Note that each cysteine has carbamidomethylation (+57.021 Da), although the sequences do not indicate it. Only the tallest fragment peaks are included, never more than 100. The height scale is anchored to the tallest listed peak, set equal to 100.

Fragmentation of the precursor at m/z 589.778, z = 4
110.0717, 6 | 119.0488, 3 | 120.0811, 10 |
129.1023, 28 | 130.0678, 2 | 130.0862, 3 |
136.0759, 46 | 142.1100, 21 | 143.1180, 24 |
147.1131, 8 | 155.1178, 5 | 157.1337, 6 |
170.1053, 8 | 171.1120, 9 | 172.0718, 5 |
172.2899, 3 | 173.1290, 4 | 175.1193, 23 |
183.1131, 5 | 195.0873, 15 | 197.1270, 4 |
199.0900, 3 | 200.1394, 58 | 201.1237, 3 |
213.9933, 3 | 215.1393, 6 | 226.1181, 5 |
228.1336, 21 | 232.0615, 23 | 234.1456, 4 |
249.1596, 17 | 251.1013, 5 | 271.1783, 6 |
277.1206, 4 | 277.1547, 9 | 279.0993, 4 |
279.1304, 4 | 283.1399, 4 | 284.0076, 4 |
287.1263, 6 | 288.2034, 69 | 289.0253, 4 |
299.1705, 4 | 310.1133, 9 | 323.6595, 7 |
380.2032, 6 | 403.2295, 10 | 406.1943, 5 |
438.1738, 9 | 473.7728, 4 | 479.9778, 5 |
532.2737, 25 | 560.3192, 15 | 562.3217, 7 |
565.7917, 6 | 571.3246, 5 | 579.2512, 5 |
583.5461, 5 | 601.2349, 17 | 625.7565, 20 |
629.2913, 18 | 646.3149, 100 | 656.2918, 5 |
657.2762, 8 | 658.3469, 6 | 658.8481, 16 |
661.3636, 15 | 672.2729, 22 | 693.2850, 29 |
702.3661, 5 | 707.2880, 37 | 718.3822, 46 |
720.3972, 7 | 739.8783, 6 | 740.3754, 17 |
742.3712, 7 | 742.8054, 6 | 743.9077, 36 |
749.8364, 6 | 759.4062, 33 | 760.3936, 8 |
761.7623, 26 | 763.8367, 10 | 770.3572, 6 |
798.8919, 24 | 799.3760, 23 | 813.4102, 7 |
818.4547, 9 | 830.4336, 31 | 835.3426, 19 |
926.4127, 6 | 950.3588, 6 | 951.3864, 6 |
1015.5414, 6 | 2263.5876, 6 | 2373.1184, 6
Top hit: GHDQYAYDGKDYIALNEDLR
Certainty: high
Runners-up: GHN[Deamidated]QYAYDGKDYIALNEDLR, very low
Modifications: none | Calculated monoisotopic mass: 2355.0768 Da | Order taken from the database: G1-H2, G9-D11
Interpreted peaks, taking the likeliest candidate:
y5: 646.3149
y2: 288.2034
internal-LN-CO: 200.1394
immonium Y: 136.0759
b12²⁺: 707.2880
y6: 759.4062
y7: 830.4336
y4: 532.2737
y1: 175.1193
b6: 672.2729
internal-LN: 228.1336
b11²⁺: 625.7565
b7: 835.3426
y5-NH3: 629.2913
b5: 601.2349
internal-YI-CO: 249.1596
b2: 195.0873
y3: 403.2295
b13²⁺: 763.8367
internal-YI: 277.1547
b3: 310.1133
b4: 438.1738
y7-NH3: 813.4102
y6-NH3: 742.3712
y5²⁺: 323.6595
b8: 950.3588
immonium H: 110.0717
y6²⁺: 380.2032
y2-NH3: 271.1783
internal-YD-CO: 251.1013
internal-YD: 279.0993
internal-ALN: 299.1705

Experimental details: The sample material stems from Homo sapiens. Precursors were fragmented using HCD.